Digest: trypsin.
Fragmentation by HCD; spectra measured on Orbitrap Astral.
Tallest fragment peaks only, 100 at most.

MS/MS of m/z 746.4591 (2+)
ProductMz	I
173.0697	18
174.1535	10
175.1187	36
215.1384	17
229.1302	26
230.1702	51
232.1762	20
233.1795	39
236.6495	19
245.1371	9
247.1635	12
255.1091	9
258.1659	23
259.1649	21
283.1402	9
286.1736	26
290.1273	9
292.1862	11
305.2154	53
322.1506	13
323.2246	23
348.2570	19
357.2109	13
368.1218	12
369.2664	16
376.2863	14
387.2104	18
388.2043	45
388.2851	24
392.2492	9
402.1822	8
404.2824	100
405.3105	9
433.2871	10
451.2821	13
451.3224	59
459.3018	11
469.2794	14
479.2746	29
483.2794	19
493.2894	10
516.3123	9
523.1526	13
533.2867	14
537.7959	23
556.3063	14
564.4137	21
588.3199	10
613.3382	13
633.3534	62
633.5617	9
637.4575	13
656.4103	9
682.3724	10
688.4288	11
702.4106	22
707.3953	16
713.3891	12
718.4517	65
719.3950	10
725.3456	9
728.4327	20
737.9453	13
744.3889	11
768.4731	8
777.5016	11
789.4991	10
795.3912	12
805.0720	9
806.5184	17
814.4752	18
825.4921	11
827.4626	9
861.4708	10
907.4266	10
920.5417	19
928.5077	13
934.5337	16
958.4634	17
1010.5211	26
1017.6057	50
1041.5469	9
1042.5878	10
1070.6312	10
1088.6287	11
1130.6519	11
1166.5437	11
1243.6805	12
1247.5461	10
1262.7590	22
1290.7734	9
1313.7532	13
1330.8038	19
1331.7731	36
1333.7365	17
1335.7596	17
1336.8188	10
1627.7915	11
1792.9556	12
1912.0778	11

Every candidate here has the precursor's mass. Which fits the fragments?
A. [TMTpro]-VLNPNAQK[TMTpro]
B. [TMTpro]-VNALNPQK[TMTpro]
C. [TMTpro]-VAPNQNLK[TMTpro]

Candidate C. Matched b and y ion counts: 3 for A, 3 for B and 9 for C.

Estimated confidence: near certain, 99%
Peaks accounted for:
305.2154: intact tag
376.2863: a_1
404.2824: b_1
451.3224: y_1
564.4137: y_2
737.9453: p-NH3++
806.5184: y_4
814.4752: b_5
920.5417: y_5
928.5077: b_6
1017.6057: y_6
1088.6287: y_7